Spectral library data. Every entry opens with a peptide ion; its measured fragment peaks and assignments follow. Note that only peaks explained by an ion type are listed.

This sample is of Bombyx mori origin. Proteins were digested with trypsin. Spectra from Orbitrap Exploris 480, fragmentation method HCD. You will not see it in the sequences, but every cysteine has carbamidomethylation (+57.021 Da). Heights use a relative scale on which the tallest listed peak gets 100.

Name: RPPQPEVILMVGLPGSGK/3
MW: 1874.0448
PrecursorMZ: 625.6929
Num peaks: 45
155.0823 8 internal PG
171.1142 3 internal GL
183.1500 8 internal LP-CO
199.1092 5 internal PE-CO
199.1815 5 internal IL-CO
201.1243 6 internal EV-CO
203.1227 6 internal MV-CO
204.1355 5 y(2)
211.1460 4 internal LP
217.1385 7 internal LM-CO
226.1202 5 internal PQ
227.1031 8 internal PE
227.1773 3 internal IL
229.1209 3 internal EV
231.1175 4 internal MV
242.1145 4 internal PGS
245.1333 6 internal LM
268.1671 7 internal GLP
288.1389 6 internal MVG
291.1692 7 y(3)
299.1393 5 internal PGSG
326.1728 5 internal PEV
348.1885 6 y(4)
353.1907 5 b(6)++
402.7246 16 b(7)++
427.2345 9 y(5)-H2O
445.2440 100 y(5)
459.2684 16 b(8)++
479.2775 12 b(4)
515.8107 16 b(9)++
558.3320 11 y(6)
581.3291 4 b(10)++
615.3508 42 y(7)
705.3740 17 b(6)
714.4214 26 y(8)
776.4504 5 a(7)
804.4429 38 b(7)
845.4603 20 y(9)
889.5347 14 a(8)
917.5269 42 b(8)
958.5427 10 y(10)
1002.6185 9 a(9)
1030.6143 25 b(9)
1133.6595 5 a(10)
1161.6528 14 b(10)
Est. probability: 0.99